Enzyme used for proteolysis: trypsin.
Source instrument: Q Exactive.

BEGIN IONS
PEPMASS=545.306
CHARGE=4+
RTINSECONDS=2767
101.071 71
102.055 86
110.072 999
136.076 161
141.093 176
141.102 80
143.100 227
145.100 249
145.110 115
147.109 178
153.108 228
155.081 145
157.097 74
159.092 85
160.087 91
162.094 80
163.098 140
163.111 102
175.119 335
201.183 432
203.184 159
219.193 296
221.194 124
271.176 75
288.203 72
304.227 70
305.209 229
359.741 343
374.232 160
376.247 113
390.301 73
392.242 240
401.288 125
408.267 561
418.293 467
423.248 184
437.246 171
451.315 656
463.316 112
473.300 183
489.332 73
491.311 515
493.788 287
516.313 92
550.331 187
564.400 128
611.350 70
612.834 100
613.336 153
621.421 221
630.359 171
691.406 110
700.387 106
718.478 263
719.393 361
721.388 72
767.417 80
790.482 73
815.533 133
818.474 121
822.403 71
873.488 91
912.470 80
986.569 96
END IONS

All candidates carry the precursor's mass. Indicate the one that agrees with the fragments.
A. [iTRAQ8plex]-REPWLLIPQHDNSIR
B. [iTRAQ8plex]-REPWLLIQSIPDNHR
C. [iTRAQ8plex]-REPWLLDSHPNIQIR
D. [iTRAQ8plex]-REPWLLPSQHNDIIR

D = [iTRAQ8plex]-REPWLLPSQHNDIIR. b and y ions that find a matching peak: 7 for A, 6 for B, 7 for C and 11 for D.

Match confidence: high, 99%
What each peak is:
101.071  Imm-Q
102.055  Imm-E
110.072  Imm-H
159.092  Imm-W
175.119  y1
271.176  y2-NH3
288.203  y2
401.288  y3
437.246  b4++
493.788  b5++
516.313  y4
550.331  b6++
613.336  y5-NH3
630.359  y5
767.417  y6
873.488  b4
986.569  b5
Probably co-isolated: [iTRAQ8plex]-SVPMVPPGIK[iTRAQ8plex], 3+, precursor 545.00. Ions: y1 451.315, b2 491.311, y2 564.400, y3 621.421, y4 718.478, y5 815.533, b5 818.474